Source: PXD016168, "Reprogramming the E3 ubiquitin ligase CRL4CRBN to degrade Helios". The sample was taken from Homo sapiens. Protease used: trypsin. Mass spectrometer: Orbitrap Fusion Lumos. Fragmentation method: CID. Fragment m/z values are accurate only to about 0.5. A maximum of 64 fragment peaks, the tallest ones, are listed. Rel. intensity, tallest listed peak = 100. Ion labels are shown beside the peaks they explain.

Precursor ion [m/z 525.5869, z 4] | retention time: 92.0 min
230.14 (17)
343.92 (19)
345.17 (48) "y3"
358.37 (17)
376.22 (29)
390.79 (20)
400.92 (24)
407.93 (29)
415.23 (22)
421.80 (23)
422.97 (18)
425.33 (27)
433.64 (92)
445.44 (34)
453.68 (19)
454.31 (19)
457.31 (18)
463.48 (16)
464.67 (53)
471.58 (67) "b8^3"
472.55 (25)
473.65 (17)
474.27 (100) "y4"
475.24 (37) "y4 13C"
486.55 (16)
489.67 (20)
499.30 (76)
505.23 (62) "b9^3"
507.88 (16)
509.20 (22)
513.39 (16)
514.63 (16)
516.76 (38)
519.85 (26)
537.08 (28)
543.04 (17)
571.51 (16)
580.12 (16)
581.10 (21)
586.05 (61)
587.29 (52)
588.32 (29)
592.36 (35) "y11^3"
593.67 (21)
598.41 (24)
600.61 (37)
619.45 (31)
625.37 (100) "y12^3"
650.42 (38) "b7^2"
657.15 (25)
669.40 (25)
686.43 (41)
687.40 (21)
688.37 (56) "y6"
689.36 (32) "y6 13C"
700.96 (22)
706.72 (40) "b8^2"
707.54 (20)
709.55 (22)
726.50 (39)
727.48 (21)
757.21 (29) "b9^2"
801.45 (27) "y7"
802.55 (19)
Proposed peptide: ILVK[TMT6plex]K[TMT6plex]EELTLEGIR
Confidence: very high
Molecular formula: C90[13C]8H173N21[15N]2O26 | Error: +2.6 ppm | Intensity explained: 33% | Protein match: Eukaryotic initiation factor 4A-I (EIF4A1, P60842) | Protein's organism: Homo sapiens | Neutral mass: 2098.318 Da